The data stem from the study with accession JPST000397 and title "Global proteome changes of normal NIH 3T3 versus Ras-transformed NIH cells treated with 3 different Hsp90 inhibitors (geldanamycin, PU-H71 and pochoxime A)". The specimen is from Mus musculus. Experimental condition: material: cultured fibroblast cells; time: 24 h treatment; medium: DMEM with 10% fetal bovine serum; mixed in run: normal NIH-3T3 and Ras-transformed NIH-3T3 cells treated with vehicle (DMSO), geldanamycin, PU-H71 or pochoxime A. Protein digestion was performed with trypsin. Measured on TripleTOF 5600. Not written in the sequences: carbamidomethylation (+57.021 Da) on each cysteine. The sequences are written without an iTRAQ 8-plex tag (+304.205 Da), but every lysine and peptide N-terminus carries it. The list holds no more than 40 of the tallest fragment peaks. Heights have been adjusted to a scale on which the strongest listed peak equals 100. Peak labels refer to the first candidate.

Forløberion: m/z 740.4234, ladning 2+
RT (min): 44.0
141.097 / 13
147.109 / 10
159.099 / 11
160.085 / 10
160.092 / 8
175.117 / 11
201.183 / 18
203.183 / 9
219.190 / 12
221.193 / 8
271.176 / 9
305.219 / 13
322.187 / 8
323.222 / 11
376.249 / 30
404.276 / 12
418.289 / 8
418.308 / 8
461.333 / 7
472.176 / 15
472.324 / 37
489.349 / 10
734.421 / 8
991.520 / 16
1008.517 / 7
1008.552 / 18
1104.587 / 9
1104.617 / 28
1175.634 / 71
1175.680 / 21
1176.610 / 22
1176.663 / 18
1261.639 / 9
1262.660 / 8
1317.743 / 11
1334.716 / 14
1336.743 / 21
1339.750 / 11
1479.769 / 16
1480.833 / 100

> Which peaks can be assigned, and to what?
175.117: y1
472.324: y4
734.421: y6
991.520: y8
1104.617: y9
376.249: b1
1008.517: b6
271.176: y2-17
1104.587: b7-17
1175.634: b8-17
461.333: a2

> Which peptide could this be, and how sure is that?
- ALQEFDLALR, secure, 99%

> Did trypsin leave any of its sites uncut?
The peptide contains none.

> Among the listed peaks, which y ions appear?
y1, y4, y6, y8 and y9.